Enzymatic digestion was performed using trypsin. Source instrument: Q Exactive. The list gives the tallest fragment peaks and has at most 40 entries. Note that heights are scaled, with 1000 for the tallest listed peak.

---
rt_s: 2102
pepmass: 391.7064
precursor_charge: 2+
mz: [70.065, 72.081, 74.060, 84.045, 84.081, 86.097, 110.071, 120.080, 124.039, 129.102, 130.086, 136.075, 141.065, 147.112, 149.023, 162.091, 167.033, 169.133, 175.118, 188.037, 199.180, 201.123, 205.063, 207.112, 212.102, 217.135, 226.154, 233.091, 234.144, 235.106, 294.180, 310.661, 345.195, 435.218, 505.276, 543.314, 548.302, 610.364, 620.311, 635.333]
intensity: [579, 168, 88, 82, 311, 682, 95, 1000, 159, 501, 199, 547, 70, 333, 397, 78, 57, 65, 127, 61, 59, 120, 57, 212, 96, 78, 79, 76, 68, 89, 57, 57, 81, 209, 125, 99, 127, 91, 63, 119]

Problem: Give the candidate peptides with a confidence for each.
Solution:
#1 FSIGGSSK (99%)

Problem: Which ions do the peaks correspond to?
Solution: imm K-NH3 (84.08) | imm L/I (86.10) | imm F (120.08) | y_1-H2O (129.10) | y_1-NH3 (130.09) | y_1 (147.11) | int(SI) (201.12) | a_2 (207.11) | y_2 (234.14) | b_2 (235.11) | y_5 (435.22) | y_6 (548.30) | y_7 (635.33)

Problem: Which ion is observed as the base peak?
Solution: Ion: imm F. m/z: 120.080. Corresponds to the immonium ion of phenylalanine.

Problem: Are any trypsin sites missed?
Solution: The peptide contains none.

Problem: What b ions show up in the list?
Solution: b2.